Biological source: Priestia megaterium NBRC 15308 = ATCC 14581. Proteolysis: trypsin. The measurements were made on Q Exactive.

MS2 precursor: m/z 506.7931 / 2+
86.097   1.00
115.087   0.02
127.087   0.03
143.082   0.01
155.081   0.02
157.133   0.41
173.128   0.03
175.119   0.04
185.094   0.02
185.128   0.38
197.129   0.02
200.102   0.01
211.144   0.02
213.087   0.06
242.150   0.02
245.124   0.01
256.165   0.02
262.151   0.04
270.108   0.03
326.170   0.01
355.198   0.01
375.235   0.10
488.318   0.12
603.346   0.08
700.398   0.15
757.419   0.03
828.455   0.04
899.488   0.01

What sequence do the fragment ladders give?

The 2+ precursor at m/z 506.7931 corresponds to a neutral mass of 1011.572 Da.

y-ion ladder, read starting at the C-terminus, from H2O plus a proton (19.018):
y1 175.119: +156.101 = R
y2 262.151: +87.032 = S
y3 375.235: +113.084 = L/I
y4 488.318: +113.083 = L/I
y5 603.346: +115.028 = D
y6 700.398: +97.052 = P
y7 757.419: +57.021 = G
y8 828.455: +71.036 = A
y9 899.488: +71.033 = A
From: last y ion; to: whole peptide (MH+); difference: 113.09 = L/I

b series read N-terminus first; origin at a proton (1.007):
b2 185.128: +184.121 = a gap that fits A + L/I (order open)
b3 256.165: +71.037 = A

Sequence matched: IAAGPDIISR (theoretical mass 1011.571 Da). Note that the steps do not separate L from I.

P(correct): 99%
Fragment assignments: 86.097 -> imm. L/I | 115.087 -> int. AA-CO | 127.087 -> int. GP-CO | 143.082 -> int. AA | 155.081 -> int. GP | 157.133 -> a2 | 175.119 -> y1 | 185.094 -> int. PD-CO | 185.128 -> b2 | 200.102 -> int. AAG | 213.087 -> int. PD | 245.124 -> y2-NH3 | 256.165 -> b3 | 262.151 -> y2 | 270.108 -> int. GPD | 326.170 -> int. PDI | 375.235 -> y3 | 488.318 -> y4 | 603.346 -> y5 | 700.398 -> y6 | 757.419 -> y7 | 828.455 -> y8 | 899.488 -> y9